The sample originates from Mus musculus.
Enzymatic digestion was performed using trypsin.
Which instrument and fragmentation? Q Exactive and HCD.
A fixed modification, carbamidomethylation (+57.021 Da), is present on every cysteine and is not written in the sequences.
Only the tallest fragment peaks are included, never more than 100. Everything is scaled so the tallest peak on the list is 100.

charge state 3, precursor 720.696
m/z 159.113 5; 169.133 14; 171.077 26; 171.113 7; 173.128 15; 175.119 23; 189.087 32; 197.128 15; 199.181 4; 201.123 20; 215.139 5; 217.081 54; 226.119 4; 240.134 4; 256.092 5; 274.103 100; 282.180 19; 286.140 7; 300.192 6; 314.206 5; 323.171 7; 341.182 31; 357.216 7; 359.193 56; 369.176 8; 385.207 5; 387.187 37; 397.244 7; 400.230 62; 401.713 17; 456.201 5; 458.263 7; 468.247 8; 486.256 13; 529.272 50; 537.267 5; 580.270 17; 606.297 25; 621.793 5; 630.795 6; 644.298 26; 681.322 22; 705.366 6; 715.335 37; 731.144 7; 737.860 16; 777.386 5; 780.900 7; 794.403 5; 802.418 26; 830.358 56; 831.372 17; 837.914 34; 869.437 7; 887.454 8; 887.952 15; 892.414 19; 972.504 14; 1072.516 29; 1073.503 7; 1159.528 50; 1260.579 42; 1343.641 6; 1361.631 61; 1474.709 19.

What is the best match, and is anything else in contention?
TDGLVSLLTTSK[+114.0429]DADEPQR
ID confidence: 99%

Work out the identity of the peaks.
b_3: 274.103
y_3: 400.230
y_11: 1361.631
y_7: 830.358
a_4: 359.193
b_2: 217.081
y_9: 1159.528
y_4: 529.272
y_10: 1260.579
b_4: 387.187
y_6: 715.335
y_14^2+: 837.914
a_2: 189.087
y_5: 644.298
y_1: 175.119
y_11^2+: 681.322
int SL: 201.123
int LVS-H2O: 282.180
y_12: 1474.709
y_9^2+: 580.270
y_12^2+: 737.860
int SL-CO: 173.128
int LT-H2O: 197.128
y_15^2+ isotope: 887.952
y_17^2+: 972.504
b_5: 486.256
b_5-H2O: 468.247
y_15^2+: 887.454
b_4-H2O: 369.176
int GL: 171.113
a_5: 458.263
int DGL: 286.140
int GLVS: 357.216
y_10^2+: 630.795
int LVS: 300.192
y_13^2+: 794.403
int SLL: 314.206
b_3-H2O: 256.092
y_10-H2O^2+: 621.793
int DGLV: 385.207
int LT: 215.139
int PQ: 226.119

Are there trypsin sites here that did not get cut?
Zero missed sites.

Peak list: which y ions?
y1, y3, y4, y5, y6, y7, y9, y10, y11, y12, y13, y14, y15 and y17.